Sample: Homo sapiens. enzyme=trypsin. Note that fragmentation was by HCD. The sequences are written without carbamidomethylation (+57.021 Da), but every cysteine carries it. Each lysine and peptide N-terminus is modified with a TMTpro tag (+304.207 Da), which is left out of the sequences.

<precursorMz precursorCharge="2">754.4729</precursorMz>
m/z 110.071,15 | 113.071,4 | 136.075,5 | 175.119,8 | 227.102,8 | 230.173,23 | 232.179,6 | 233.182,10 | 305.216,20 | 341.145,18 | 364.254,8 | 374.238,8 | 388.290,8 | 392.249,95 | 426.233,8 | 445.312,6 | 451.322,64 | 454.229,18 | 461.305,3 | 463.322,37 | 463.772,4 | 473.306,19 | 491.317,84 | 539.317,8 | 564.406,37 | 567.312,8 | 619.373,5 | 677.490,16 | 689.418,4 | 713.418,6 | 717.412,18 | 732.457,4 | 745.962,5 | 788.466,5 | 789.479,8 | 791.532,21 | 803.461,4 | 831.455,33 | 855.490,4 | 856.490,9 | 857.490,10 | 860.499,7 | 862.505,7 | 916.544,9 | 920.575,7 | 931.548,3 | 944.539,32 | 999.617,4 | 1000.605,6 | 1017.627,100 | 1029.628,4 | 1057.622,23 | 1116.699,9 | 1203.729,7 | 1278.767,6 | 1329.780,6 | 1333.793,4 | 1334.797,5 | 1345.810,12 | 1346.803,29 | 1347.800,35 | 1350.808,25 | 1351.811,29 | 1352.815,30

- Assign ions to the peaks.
  * 227.102 = internal PE
* 305.216 = intact tag
* 341.145 = internal PEN
* 364.254 = a1
* 392.249 = b1
* 451.322 = y1
* 454.229 = internal PENL
* 463.322 = a2
* 473.306 = b2-H2O
* 491.317 = b2
* 564.406 = y2
* 567.312 = internal PENLL
* 677.490 = y3
* 689.418 = a4
* 717.412 = b4
* 745.962 = p-NH3^2+
* 791.532 = y4
* 803.461 = a5
* 831.455 = b5
* 916.544 = a6
* 920.575 = y5
* 944.539 = b6
* 999.617 = y6-H2O
* 1000.605 = y6-NH3
* 1017.627 = y6
* 1029.628 = a7
* 1057.622 = b7
* 1116.699 = y7

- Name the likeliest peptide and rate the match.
  SVPENLLK [confident, 99%]

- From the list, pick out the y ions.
  y1, y2, y3, y4, y5, y6 and y7.

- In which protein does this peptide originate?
  Aminoacyl tRNA synthase complex-interacting multifunctional protein 2 (AIMP2, Q13155), residues 160 to 167.

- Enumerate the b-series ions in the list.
  b1, b2, b4, b5, b6 and b7.

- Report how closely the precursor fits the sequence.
  Expected m/z 754.4706; deviation +3.0 ppm.